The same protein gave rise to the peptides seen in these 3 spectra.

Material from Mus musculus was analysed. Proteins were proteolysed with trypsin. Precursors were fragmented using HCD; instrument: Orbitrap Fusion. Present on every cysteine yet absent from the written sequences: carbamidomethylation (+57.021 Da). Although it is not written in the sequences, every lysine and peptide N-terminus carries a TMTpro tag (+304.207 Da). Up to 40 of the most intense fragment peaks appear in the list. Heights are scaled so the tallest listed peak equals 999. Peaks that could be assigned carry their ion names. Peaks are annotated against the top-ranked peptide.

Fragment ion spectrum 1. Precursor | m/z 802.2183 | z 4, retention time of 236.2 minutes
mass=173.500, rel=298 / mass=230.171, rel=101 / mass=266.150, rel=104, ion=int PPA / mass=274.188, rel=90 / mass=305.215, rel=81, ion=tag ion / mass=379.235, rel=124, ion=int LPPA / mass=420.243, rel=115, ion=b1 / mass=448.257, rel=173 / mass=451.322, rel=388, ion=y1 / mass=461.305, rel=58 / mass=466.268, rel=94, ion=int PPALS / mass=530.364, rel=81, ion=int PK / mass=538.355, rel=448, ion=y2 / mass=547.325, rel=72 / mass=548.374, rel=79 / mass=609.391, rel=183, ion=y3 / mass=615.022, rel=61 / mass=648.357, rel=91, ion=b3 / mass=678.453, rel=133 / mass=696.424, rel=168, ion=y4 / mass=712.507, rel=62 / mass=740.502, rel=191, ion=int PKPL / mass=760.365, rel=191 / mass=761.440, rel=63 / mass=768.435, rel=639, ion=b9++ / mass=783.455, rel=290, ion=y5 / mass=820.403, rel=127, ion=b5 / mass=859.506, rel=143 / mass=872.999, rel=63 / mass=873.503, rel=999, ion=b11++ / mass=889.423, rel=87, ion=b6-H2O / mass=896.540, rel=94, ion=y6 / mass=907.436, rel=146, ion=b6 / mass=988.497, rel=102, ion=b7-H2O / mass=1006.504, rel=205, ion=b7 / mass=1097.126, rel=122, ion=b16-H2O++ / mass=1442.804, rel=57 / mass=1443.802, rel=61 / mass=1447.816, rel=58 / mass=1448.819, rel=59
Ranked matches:
1. DVEGDSVPKPLPPALSVISSASK 99%

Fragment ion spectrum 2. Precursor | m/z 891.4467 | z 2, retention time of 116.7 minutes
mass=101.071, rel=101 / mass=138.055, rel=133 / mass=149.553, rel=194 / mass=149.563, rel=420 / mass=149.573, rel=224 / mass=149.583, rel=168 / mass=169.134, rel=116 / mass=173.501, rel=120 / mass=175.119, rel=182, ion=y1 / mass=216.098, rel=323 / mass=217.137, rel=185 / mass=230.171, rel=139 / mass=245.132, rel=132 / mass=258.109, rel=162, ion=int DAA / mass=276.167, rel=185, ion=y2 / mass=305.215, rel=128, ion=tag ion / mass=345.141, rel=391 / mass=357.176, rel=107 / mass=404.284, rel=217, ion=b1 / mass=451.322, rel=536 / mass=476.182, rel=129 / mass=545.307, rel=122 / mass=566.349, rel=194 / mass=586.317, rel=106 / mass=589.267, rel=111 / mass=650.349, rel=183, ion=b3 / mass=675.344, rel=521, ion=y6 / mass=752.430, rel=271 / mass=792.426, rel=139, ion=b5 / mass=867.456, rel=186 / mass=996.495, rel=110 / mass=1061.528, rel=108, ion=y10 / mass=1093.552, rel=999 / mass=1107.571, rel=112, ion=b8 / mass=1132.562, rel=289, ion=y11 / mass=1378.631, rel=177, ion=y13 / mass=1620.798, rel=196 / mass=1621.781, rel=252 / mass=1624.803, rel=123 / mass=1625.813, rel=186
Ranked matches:
1. VMDAALSDGNVETR 90%

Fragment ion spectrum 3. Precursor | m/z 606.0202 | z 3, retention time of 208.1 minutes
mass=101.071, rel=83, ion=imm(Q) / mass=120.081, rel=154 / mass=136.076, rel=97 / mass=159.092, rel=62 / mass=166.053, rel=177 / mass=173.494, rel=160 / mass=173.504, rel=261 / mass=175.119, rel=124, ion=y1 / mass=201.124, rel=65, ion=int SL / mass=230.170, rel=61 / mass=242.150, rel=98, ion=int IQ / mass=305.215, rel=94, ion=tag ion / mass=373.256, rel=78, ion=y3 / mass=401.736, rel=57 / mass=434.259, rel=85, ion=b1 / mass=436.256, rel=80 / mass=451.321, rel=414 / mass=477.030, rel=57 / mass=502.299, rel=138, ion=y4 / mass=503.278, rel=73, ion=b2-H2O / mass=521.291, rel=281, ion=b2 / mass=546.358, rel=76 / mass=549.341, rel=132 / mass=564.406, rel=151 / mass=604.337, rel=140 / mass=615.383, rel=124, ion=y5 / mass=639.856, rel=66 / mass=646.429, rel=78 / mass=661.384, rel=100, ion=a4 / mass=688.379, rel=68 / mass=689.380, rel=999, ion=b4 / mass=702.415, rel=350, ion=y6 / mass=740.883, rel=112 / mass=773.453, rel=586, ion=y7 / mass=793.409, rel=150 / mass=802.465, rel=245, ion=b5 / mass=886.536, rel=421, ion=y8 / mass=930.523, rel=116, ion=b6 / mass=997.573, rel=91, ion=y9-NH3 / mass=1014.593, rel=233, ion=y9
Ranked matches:
1. ESPAIQLASLEVVR 99%

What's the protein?
HEAT repeat-containing protein 5A (Heatr5a, Q5PRF0).